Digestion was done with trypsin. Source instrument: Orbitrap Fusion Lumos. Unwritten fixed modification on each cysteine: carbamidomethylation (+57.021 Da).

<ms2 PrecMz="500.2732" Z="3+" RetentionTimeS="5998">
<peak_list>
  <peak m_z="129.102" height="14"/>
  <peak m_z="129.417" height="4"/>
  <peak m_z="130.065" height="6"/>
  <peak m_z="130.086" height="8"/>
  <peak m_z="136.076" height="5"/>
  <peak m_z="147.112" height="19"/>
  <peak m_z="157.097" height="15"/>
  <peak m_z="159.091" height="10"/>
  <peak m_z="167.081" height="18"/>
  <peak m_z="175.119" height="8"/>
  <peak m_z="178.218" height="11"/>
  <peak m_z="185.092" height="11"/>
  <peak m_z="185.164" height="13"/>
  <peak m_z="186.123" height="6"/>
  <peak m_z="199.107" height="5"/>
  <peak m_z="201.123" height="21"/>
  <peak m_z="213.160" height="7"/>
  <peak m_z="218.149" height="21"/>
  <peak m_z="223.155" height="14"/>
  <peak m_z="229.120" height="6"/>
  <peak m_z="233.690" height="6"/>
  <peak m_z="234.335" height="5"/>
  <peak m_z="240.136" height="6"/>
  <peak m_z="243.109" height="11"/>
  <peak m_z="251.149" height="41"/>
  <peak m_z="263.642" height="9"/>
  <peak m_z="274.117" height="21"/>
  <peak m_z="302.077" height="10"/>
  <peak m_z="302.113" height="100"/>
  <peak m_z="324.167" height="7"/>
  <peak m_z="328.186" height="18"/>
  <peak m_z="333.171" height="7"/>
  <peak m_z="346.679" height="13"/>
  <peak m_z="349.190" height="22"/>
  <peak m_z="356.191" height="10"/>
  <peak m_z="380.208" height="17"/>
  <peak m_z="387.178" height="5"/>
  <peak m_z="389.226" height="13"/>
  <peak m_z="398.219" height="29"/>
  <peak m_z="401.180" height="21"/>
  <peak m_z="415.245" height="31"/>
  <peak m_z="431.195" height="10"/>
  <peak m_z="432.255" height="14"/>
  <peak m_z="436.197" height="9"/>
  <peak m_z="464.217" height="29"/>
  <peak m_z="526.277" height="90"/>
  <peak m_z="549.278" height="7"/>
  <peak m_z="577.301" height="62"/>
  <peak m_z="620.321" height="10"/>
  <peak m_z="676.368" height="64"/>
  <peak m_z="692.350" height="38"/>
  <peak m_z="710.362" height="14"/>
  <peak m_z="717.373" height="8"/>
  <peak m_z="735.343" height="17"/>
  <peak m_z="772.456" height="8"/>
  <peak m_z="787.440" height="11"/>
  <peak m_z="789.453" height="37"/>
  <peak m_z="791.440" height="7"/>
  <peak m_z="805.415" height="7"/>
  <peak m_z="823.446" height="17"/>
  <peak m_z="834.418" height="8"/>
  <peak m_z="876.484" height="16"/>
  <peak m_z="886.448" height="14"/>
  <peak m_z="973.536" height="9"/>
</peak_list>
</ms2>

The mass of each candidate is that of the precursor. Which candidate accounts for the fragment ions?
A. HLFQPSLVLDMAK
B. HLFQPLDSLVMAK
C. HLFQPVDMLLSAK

A; HLFQPSLVLDMAK.

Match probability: 99%
Annotated peaks: [(129.102, "y1-H2O"), (130.086, "y1-NH3"), (147.112, "y1"), (157.097, "int. PS-CO"), (167.081, "int. PS-H2O"), (185.092, "int. PS"), (185.164, "int. LV-CO"), (201.123, "y2-NH3"), (213.160, "int. LV"), (218.149, "y2"), (223.155, "a2"), (229.120, "int. LD"), (251.149, "b2"), (263.642, "b4 2+"), (328.186, "int. VLD"), (346.679, "b6-H2O 2+"), (349.190, "y3"), (380.208, "b3-H2O"), (398.219, "b3"), (431.195, "int. LDMA"), (464.217, "y4"), (526.277, "b4"), (577.301, "y5"), (676.368, "y6"), (692.350, "b6-H2O"), (710.362, "b6"), (789.453, "y7"), (823.446, "b7"), (876.484, "y8"), (973.536, "y9")]